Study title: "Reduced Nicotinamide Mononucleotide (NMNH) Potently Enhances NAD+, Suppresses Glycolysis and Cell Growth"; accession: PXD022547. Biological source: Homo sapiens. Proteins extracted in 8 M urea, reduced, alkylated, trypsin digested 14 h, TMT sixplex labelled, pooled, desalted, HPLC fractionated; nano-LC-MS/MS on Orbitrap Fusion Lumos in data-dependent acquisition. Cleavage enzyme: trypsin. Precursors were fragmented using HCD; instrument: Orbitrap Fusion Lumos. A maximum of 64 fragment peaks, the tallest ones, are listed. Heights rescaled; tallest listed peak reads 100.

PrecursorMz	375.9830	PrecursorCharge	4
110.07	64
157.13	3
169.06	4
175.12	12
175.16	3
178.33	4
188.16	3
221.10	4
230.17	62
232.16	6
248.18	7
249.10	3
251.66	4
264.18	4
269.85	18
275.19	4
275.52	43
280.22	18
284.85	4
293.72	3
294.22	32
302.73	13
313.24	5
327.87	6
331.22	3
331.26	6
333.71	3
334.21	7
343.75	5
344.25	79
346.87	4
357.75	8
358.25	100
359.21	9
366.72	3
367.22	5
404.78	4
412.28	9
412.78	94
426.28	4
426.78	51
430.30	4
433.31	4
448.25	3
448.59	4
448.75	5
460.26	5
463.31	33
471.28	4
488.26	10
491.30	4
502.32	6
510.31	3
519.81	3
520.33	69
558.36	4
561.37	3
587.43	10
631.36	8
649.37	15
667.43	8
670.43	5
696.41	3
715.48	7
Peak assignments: 110.07 [H immonium] | 230.17 [whole tag] | 232.16 [y2^2] | 251.66 [y3-H2O^2] | 284.85 [b3^3] | 294.22 [b1^2] | 327.87 [b4^3] | 346.87 [b5^3] | 358.25 [b2^2] | 426.78 [b3^2] | 448.75 [y6-H2O^2] | 463.31 [y2] | 491.30 [b4^2] | 502.32 [y3-H2O] | 519.81 [b5^2] | 520.33 [y3] | 587.43 [b1] | 631.36 [y4-H2O] | 649.37 [y4] | 715.48 [b2]
Likeliest peptide: [+229.1629]-K[+229.1629]QHEGSK[+229.1629] (99%)
Modifications: a TMT 6/10/11-plex tag on the N-terminus, a TMT 6/10/11-plex tag on K1 and a TMT 6/10/11-plex tag on K7 | Error: +0.0 ppm | Bonds covered: 5 of 6 | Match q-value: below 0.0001 | Residues whose order the peaks leave open: S6-K7